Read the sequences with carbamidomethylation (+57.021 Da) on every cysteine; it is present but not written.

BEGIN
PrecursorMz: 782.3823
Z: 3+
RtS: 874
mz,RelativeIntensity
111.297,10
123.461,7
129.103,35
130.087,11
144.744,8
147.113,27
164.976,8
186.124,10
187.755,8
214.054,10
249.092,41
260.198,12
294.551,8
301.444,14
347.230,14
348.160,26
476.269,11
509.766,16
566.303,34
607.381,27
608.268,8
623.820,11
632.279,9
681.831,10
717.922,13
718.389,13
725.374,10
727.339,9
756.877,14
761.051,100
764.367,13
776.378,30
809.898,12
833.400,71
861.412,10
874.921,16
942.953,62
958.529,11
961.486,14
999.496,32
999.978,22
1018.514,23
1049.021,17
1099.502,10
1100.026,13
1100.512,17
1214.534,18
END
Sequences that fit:
  TM[Oxidation]VIHEKEDDLGKGGNEESLK: 0.99
PTMs: oxidation on M2
Chemical formula: C97H161N27O38S
Calculated mass: 2344.1217 Da
Matched intensity: 73%
Cleavages seen: 14 of 20
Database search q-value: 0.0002
Protein: Superoxide dismutase [Cu-Zn] (sod1, O73872)
Position in protein: 117-137
Protein's organism: Danio rerio
Ion assignments:
ion	m/z
y1-18	129.10
y1-17	130.09
y1	147.11
internal GK	186.12
b2	249.09
y2	260.20
y3	347.23
b3	348.16
y4	476.27
y10^2	509.77
y11^2	566.30
y12^2	623.82
b6	727.34
b13^2	756.88
parent-64^3	761.05
y7	776.38
y15^2	809.90
y8	833.40
y17^2	942.95
y9	961.49
y18^2	999.50
y10	1018.51
y19^2	1049.02
b9	1099.50
b20^2	1100.03
b10	1214.53

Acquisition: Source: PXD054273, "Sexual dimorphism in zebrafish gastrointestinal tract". Sample: Danio rerio. The sample: material: gastrointestinal tract. Cleavage enzyme: trypsin. These are HCD spectra acquired on Q Exactive HF.